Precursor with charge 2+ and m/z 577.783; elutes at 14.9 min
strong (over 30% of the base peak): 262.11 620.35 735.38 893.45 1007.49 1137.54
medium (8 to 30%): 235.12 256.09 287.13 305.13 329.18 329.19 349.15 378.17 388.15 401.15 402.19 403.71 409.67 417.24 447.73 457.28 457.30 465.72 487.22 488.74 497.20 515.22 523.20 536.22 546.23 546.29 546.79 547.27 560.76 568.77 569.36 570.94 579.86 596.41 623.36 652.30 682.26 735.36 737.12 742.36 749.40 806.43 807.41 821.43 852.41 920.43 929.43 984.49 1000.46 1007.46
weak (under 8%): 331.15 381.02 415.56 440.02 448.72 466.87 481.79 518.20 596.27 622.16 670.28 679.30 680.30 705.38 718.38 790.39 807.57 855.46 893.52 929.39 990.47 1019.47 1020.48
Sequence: FNSADYKGPR
Certainty: 99%
Modified residues: none; Molecular formula: C51H75N15O16; Explained intensity: 33%; Organism: Caulobacter vibrioides; Order taken from the database: G8-R10
Ions assigned:
- 329.19: y3+
- 331.15: b3-H2O+
- 349.15: b3+
- 403.71: y7++
- 457.28: y4+
- 518.20: b5-NH3+
- 568.77: precursor-H2O++
- 620.35: y5+
- 735.38: y6+
- 806.43: y7+
- 893.45: y8+
- 990.47: y9-NH3+
- 1007.49: y9+

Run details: Biological source: Caulobacter vibrioides NA1000. The sample: strain: NA1000; medium: PYE. Protease used: trypsin. Instrument used: timsTOF Pro.